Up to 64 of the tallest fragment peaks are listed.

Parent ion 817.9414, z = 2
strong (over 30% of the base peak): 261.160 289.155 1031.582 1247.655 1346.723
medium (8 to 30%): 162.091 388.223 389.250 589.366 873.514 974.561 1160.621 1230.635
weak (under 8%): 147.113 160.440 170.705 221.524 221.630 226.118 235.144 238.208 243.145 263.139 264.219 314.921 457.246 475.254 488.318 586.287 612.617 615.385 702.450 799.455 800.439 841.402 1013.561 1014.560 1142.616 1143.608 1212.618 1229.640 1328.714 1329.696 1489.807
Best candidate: (+26)-VYVSEGTGNITVNKK
Estimated probability: 0.80
Also possible: anything else - 0.20
Measured neutral mass: 1633.868 Da
Marked peaks: 289.16 [b2], 261.16 [a2], 1247.66 [y12], 1346.72 [y13], 1031.58 [y10], 388.22 [b3], 589.37 [y5], 873.51 [y8], 1160.62 [y11], 389.25 [y3], 974.56 [y9], 1230.64 [y12-NH3], 475.25 [b4], 457.25 [b4-H2O], 1329.70 [y13-NH3], 488.32 [y4], 1014.56 [y10-NH3], 586.29 [b5-H2O], 1328.71 [y13-H2O], 1229.64 [y12-H2O], 243.15 [int NK], 147.11 [y1], 1143.61 [y11-NH3], 702.45 [y6], 1142.62 [y11-H2O], 263.14 [int YV], 235.14 [int YV-CO]

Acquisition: This sample is of Flavobacterium johnsoniae UW101 origin. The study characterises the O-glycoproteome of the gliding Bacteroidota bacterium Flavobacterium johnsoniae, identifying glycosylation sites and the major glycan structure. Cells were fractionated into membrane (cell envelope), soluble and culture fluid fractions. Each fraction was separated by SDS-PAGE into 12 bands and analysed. The proteins had been digested by trypsin. Note that the instrument was Orbitrap Fusion Lumos.